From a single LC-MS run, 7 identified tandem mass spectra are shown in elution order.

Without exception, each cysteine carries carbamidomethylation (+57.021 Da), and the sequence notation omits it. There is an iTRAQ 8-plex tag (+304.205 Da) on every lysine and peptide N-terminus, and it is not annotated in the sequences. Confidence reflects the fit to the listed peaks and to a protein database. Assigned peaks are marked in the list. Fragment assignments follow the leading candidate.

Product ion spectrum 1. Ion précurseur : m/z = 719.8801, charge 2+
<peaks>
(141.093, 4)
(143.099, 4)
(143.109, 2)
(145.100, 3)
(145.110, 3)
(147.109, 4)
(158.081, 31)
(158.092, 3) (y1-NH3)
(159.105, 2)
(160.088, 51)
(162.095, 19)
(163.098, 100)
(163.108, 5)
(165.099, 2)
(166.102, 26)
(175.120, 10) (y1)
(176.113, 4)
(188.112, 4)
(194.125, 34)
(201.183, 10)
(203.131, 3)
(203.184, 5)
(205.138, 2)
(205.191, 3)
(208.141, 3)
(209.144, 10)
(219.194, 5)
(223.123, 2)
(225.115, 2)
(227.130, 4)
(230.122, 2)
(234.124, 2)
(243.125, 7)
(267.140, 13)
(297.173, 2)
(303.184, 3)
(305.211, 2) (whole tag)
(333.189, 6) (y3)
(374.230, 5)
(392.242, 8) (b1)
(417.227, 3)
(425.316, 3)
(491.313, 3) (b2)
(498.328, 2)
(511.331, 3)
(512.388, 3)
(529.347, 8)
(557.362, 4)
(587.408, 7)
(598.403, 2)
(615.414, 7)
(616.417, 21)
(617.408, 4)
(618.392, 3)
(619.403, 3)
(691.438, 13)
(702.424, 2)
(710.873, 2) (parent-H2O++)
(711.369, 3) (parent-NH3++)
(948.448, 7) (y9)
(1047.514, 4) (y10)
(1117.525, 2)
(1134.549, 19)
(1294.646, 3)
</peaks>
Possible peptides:
- SVTNTANNASR - 90%

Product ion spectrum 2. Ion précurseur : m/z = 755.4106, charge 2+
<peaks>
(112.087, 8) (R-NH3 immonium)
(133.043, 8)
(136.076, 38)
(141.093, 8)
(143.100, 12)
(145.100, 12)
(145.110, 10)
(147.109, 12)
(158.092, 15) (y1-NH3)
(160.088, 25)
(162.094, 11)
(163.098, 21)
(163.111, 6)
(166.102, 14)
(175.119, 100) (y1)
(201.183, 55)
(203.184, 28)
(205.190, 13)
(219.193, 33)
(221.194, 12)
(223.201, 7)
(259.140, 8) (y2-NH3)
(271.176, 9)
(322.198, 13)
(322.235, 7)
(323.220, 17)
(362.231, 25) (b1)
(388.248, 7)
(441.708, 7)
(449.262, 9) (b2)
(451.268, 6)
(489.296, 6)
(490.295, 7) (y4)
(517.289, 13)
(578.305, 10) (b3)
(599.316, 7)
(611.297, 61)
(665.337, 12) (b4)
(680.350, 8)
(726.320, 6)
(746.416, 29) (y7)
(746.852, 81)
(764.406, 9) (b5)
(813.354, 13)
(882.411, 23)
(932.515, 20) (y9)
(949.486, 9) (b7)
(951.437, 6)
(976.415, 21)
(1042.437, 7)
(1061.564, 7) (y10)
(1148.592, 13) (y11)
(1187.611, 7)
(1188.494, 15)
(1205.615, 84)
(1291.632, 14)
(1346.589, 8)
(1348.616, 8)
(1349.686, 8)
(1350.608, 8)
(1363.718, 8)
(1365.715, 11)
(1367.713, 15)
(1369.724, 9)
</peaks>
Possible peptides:
- GSESVGQATLTR - 99%
Likely also present: TEYSDCYIR (2+, m/z 755.86): y3 451.27, y4 611.30, y5 726.32, y6 813.35, y7 976.42

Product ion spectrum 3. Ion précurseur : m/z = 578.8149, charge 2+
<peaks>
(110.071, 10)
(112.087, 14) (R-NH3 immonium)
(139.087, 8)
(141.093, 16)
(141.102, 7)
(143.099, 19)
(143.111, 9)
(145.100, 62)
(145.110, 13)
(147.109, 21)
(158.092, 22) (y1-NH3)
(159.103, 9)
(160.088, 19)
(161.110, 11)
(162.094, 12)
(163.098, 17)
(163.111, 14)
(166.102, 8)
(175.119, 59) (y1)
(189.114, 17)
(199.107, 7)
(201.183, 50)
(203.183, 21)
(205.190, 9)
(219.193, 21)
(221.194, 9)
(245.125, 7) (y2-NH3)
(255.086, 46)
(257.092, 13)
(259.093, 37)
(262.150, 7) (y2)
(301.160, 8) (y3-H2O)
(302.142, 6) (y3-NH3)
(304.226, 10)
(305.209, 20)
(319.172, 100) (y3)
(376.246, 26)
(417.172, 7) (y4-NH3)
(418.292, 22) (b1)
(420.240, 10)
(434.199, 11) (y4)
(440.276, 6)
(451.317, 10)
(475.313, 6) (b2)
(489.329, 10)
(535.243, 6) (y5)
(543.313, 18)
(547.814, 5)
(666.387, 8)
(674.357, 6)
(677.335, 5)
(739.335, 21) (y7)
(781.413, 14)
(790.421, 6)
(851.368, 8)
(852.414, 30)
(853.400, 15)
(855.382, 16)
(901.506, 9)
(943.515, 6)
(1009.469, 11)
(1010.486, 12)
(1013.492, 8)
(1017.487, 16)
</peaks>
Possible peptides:
- IGFTDGSR - 99%

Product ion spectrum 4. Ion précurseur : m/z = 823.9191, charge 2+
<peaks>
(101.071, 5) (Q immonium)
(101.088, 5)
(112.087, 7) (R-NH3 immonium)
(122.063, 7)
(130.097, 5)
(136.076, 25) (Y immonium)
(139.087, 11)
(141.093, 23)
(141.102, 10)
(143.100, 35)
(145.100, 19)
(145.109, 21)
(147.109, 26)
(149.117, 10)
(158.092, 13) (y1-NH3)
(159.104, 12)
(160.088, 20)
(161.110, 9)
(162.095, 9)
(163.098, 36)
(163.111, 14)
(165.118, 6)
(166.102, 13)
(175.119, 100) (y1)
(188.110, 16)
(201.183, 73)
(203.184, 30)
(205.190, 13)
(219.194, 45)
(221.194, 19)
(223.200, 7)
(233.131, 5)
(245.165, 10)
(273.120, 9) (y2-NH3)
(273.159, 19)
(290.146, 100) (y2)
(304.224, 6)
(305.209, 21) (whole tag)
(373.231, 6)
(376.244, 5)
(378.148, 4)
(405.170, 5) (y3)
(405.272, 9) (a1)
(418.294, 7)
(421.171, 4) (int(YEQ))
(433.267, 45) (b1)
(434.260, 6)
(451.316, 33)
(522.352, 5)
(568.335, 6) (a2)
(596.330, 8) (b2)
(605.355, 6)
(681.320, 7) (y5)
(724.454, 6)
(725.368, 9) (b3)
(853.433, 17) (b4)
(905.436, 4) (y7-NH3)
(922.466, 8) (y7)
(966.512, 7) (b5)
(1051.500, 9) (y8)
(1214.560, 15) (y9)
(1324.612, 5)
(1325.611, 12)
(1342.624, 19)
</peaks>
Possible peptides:
- QYEQIYLDDR - 99%

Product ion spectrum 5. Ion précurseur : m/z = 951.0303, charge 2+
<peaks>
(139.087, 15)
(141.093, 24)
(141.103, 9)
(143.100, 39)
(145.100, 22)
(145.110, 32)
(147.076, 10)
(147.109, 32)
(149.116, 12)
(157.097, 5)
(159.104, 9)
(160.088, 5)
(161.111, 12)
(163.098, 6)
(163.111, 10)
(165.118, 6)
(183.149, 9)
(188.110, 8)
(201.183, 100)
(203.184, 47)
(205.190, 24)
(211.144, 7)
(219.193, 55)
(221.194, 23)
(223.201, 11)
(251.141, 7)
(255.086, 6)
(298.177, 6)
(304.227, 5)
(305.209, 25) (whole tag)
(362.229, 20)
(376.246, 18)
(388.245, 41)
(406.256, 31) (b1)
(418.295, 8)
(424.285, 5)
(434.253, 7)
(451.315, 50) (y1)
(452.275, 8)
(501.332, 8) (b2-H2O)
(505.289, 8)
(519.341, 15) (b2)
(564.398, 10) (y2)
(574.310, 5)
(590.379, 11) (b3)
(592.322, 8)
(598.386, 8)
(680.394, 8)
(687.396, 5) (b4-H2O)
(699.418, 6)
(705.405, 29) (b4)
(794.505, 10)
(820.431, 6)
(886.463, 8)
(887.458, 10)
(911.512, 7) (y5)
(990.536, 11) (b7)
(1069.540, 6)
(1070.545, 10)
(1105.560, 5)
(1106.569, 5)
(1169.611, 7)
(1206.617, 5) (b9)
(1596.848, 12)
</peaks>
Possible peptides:
- TIADLGDSEMLK - 99%

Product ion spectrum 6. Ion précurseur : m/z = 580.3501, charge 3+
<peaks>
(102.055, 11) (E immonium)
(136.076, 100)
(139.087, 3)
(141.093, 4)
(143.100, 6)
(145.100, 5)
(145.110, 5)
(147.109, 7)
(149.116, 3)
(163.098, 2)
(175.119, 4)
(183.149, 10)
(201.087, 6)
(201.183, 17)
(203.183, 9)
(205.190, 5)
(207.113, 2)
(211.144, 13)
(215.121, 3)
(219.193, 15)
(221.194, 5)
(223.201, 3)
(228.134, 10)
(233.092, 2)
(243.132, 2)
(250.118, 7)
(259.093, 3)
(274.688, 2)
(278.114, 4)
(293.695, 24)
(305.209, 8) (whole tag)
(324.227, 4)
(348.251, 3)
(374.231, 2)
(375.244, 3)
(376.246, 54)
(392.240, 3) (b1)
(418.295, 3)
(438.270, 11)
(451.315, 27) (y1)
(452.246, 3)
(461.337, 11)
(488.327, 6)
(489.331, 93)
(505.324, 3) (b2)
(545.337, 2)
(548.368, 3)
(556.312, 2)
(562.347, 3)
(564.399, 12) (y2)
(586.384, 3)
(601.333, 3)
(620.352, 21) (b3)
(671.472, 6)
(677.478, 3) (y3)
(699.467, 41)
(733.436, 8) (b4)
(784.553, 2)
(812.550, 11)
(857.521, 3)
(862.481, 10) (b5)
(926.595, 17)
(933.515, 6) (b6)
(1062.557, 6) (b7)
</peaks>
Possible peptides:
- SLDLEAEIIK - 90%

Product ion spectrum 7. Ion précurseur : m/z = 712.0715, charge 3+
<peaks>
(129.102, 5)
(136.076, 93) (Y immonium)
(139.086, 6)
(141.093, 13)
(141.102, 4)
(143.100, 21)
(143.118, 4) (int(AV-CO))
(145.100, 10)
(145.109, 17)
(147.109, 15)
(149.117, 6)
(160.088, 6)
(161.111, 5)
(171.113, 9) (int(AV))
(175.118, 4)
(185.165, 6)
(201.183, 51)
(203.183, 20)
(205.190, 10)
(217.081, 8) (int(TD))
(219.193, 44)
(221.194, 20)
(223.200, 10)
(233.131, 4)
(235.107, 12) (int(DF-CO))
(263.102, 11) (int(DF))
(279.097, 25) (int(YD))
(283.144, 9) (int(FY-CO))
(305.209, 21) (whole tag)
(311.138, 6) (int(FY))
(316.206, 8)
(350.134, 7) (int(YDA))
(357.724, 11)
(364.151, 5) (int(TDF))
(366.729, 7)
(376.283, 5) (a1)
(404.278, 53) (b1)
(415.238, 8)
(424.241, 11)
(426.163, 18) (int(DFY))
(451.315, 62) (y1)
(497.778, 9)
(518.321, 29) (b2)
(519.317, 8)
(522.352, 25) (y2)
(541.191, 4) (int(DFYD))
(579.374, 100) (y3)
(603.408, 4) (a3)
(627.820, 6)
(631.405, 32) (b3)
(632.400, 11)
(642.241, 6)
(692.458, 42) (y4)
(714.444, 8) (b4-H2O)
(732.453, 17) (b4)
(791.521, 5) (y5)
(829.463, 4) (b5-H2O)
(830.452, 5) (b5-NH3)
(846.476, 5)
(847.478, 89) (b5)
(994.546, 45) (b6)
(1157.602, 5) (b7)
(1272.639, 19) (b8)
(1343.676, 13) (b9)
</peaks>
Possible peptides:
- VNLTDFYDAVLGAK - 99%

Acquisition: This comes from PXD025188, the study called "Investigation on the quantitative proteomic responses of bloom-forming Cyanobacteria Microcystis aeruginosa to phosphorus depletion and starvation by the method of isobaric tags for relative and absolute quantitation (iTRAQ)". Species of origin: Microcystis aeruginosa. The study asks how phosphorus limitation changes the proteome of the bloom-forming cyanobacterium Microcystis aeruginosa FACHB-905 and its microcystin production. Cultures were grown for 7 days at 5.4, 0.054 or 0 mg/L phosphorus, and biological replicates were combined in one 8-plex iTRAQ experiment. The runs are the 15 SCX fractions of that single labelled mixture. Sample conditions: strain: FACHB-905; material: cells; medium: BG-11 with varied phosphorus; time: 7 days; mixed conditions: phosphorus 5.4 mg/L (2 replicates), 0.054 mg/L (3 replicates), 0 mg/L (3 replicates); fraction: SCX fraction 5. Proteins were subjected to digestion with trypsin. The spectra come from Q Exactive HF, and fragmentation was by HCD.